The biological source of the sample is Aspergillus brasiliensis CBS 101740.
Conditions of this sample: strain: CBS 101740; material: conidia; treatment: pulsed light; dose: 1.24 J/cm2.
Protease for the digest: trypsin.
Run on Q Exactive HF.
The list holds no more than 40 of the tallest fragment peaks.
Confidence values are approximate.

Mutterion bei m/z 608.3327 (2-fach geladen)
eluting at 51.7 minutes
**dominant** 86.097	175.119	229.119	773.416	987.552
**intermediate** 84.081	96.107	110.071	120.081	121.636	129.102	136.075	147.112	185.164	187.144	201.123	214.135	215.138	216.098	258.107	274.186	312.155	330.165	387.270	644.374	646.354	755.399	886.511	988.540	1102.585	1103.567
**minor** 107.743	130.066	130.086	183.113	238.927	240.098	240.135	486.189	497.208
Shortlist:
1) IDTLEQELVR, probability 0.99
Modified residues: none
Calculated monoisotopic mass: 1214.6507 Da
Error: +0.1 ppm
Matched intensity: 67%
Bond coverage: 8 of 9
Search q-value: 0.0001
From protein: Sphingolipid long chain base-responsive protein LSP1 (ASPBRDRAFT_25232, A0A1L9V0Y8)
Protein positions: 520-529
Precursor neutral mass: 1214.651 Da
What each peak is: 86.097 [imm L/I]; 175.119 [y1]; 187.144 [internal TL-CO]; 201.123 [a2]; 215.138 [internal TL]; 229.119 [b2]; 240.098 [internal EQ-H2O]; 258.107 [internal EQ]; 274.186 [y2]; 312.155 [b3-H2O]; 330.165 [b3]; 387.270 [y3]; 644.374 [y5]; 755.399 [y6-H2O]; 773.416 [y6]; 886.511 [y7]; 987.552 [y8]; 1102.585 [y9]